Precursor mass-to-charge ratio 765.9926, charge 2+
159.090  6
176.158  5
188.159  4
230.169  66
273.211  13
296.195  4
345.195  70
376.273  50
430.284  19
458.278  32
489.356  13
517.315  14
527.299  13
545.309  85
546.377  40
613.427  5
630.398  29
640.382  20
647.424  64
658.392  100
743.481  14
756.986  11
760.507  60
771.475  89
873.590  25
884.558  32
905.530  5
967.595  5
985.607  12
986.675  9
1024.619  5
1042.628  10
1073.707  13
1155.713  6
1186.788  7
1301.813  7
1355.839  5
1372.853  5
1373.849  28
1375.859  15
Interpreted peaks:
376.273  y1
489.356  y2
546.377  y3
647.424  y4
760.507  y5
873.590  y6
986.675  y7
1073.707  y8
1186.788  y9
345.195  b1
458.278  b2
545.309  b3
658.392  b4
771.475  b5
884.558  b6
985.607  b7
1042.628  b8
1155.713  b9
630.398  y4-NH3
743.481  y5-NH3
527.299  b3-H2O
640.382  b4-H2O
967.595  b7-H2O
1024.619  b8-H2O
430.284  a2
517.315  a3
756.986  precursor-H2O++
230.169  cleaved tag
Match: (+229.16)-DLSLIITGLK(+229.16)
Reliability: confident, 99%
PTMs: a TMT 6/10/11-plex tag on the N-terminus and a TMT 6/10/11-plex tag on K10; Monoisotopic mass: 1529.9798 Da; Precursor mass error: -6.0 ppm; Intensity explained: 90%; Cleavages seen: 9 of 9; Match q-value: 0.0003; Order not fixed by the main ion series: none

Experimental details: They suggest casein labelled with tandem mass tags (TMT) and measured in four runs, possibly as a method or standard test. Proteins were subjected to digestion with trypsin. Peptides were fragmented with HCD.